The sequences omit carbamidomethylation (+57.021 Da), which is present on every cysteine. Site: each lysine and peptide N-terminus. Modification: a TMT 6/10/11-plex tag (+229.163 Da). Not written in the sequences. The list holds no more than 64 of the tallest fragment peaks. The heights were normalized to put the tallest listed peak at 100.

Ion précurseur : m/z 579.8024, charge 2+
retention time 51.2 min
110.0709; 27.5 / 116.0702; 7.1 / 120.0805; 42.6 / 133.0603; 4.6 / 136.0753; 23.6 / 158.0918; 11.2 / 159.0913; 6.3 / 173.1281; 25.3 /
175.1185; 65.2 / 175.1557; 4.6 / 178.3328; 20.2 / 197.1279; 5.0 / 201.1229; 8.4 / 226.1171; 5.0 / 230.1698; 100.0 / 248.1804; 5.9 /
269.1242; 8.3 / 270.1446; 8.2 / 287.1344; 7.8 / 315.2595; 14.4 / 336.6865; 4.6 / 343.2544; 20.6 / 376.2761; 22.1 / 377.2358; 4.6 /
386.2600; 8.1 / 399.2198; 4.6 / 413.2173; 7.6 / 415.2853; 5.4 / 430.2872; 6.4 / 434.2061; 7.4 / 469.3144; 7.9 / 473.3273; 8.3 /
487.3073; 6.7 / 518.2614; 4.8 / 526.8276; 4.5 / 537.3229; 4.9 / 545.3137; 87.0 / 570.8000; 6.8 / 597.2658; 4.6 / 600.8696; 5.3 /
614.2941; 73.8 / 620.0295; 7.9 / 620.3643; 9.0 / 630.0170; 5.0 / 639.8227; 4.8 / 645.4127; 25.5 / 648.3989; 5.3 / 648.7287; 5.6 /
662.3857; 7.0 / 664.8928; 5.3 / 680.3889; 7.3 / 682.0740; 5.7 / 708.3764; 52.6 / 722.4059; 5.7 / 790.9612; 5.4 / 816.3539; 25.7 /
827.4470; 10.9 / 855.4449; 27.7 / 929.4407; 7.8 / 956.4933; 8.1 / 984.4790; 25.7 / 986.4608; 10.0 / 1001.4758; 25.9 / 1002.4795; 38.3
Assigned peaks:
ion	m/z
y1 +R	175.1185
y4 +YFE	614.2941
y6 +SD	816.3539
b1 +I	343.2544
b2 +S	430.2872
b3 +D	545.3137
b4 +Y	708.3764
b5 +F	855.4449
b6 +E	984.4790
y1-NH3	158.0918
y2-NH3	287.1344
y3-NH3	434.2061
y4-NH3	597.2658
a1	315.2595
a5	827.4470
a6	956.4933
precursor-H2O++	570.8000
imm F	120.0805
imm Y	136.0753
cleaved tag	230.1698
Possible peptides:
1. ISDYFER: 99%
Intensity explained: 60% | Bonds covered: 6 of 6 | Protein match: Isoform 3 of Serine/threonine-protein kinase tousled-like 2 (TLK2, Q86UE8-3) | Order taken from the database: none

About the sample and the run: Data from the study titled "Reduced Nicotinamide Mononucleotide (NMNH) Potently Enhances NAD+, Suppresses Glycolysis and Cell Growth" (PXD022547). Material from Homo sapiens was analysed. Sample details: material: cultured cells. The proteins were cleaved with trypsin. Spectra were acquired by HCD fragmentation; the instrument was Orbitrap Fusion Lumos.